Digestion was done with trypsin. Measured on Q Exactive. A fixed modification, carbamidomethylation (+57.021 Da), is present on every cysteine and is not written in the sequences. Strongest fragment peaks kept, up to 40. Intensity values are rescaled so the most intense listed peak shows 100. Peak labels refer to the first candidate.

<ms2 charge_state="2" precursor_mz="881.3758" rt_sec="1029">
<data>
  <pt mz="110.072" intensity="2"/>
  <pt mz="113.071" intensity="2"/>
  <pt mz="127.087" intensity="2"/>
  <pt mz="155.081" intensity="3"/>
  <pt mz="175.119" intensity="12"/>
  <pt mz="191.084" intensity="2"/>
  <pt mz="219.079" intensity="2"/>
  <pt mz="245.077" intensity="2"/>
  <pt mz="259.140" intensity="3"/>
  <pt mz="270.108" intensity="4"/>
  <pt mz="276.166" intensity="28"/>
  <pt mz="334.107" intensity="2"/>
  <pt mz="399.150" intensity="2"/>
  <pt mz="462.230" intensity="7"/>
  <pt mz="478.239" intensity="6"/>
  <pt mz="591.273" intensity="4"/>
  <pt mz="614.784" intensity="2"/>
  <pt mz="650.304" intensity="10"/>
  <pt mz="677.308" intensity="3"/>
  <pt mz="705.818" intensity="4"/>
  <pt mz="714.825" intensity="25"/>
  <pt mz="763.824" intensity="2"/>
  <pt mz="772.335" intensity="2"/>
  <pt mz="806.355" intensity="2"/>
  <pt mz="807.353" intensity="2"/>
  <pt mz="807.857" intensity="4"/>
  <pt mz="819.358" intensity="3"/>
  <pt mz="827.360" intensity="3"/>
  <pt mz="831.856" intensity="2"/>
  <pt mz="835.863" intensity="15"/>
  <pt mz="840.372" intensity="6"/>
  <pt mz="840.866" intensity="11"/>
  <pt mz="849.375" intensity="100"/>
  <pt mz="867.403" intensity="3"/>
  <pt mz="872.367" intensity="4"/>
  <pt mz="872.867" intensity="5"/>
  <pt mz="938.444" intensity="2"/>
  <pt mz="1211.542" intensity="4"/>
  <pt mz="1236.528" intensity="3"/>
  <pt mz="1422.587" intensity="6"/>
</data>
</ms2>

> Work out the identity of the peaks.
| m/z | ion |
|---|---|
| 110.072 | Imm-H |
| 155.081 | b2-CH4SO |
| 175.119 | y1 |
| 191.084 | a2 |
| 219.079 | b2 |
| 245.077 | int. DE |
| 259.140 | y2-NH3 |
| 270.108 | b3-CH4SO |
| 276.166 | y2 |
| 334.107 | b3 |
| 399.150 | b4-CH4SO |
| 462.230 | y4 |
| 478.239 | y8^2 |
| 591.273 | y5 |
| 614.784 | y11^2 |
| 650.304 | y12^2 |
| 705.818 | y13-H2O^2 |
| 714.825 | y13^2 |
| 763.824 | y14-NH3^2 |
| 772.335 | y14^2 |
| 807.857 | y15^2 |
| 849.375 | precursor-CH4SO^2 |
| 867.403 | y7-NH3 |
| 872.367 | precursor-H2O^2 |
| 872.867 | precursor-NH3^2 |
| 938.444 | y8-NH3 |
| 1211.542 | y11-NH3 |
| 1236.528 | b12-CH4SO |
| 1422.587 | b14-CH4SO |

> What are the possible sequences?
M(+15.99)ADEAGSEAHREGETR [0.99]